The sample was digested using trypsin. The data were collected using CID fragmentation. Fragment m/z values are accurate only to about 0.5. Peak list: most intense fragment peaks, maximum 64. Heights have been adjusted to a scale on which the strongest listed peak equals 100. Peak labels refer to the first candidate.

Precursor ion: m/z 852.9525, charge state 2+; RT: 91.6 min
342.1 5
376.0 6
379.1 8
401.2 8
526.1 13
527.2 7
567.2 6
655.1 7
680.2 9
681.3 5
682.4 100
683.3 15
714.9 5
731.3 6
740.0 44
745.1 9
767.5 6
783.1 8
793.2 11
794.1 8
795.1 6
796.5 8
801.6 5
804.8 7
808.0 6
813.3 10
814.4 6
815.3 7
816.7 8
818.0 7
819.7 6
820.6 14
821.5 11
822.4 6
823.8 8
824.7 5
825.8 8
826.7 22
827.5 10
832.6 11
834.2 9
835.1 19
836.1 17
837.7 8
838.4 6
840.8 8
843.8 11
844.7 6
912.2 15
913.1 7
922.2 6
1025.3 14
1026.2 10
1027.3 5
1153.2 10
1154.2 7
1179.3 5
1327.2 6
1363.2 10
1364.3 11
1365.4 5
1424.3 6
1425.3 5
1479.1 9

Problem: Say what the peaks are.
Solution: 342.1: b3+, 379.1: y3+, 526.1: y4+, 655.1: y5+, 680.2: b6+, 681.3: b6+ M+1, 682.4: y11++, 740.0: y12++, 783.1: y6+, 793.2: b7+, 796.5: y13++, 843.8: precursor-H2O++, 912.2: y7+, 913.1: y7+ M+1, 922.2: b8+, 1025.3: y8+, 1026.2: y8+ M+1, 1179.3: b10+

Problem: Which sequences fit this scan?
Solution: ILDPLQLEQEFFGR
Est. probability: 0.99
Runners-up: none close